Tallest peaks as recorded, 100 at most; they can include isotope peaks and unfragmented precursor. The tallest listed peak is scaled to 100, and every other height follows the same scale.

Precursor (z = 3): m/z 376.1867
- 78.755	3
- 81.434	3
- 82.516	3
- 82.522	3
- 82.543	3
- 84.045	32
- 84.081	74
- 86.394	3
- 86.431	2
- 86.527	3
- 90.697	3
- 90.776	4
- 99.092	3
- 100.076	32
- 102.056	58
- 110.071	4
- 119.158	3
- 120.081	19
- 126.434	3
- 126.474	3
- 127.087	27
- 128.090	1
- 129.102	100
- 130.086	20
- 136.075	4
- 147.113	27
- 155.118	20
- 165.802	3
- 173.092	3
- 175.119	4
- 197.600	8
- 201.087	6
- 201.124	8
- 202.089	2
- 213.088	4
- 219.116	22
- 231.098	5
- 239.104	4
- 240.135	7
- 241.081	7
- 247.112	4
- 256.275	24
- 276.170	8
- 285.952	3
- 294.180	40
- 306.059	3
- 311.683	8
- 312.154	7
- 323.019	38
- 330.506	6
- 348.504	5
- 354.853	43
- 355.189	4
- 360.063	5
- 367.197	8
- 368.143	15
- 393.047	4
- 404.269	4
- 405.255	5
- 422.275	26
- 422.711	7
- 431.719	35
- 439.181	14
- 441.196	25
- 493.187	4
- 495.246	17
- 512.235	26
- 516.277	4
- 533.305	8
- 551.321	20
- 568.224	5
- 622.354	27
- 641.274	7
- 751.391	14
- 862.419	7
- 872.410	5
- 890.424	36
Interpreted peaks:
147.11: y1
294.18: y2
422.28: y3
551.32: y4
622.35: y5
311.68: y5²⁺
751.39: y6
247.11: b2
129.10: y1-H2O
130.09: y1-NH3
276.17: y2-H2O
405.26: y3-NH3
533.31: y4-H2O
367.20: y6-H2O²⁺
862.42: y7-H2O
431.72: y7-H2O²⁺
312.15: b3-CH4SO
441.20: b4-CH4SO
512.24: b5-CH4SO
641.27: b6-CH4SO
219.12: a2
354.85: precursor-CH4SO³⁺
84.05: imm E-H2O
84.08: imm K-NH3
102.06: imm E
120.08: imm F
355.19: precursor-CH4SO³⁺ M+1
Candidate peptides:
#1 M(+15.99)VEEAEKFK, high, 99%
PTMs: oxidation on M1 | Elemental formula: C49H79N11O17S | Monoisotopic mass: 1125.5376 Da | Precursor mass error: +0.6 ppm | Explained intensity: 63% | Residues the ladder does not order: M1-V2

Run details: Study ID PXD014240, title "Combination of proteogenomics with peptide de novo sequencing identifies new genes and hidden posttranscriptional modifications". The specimen is from Sordaria macrospora. Experimental condition: strain: R19027 (wild type); genotype: wild type; genome: PRJNA391581; material: mycelium; time: 7 days; medium: BMM liquid medium; method: trypsin digestion, pH 8. The protein sample was treated with trypsin for digestion.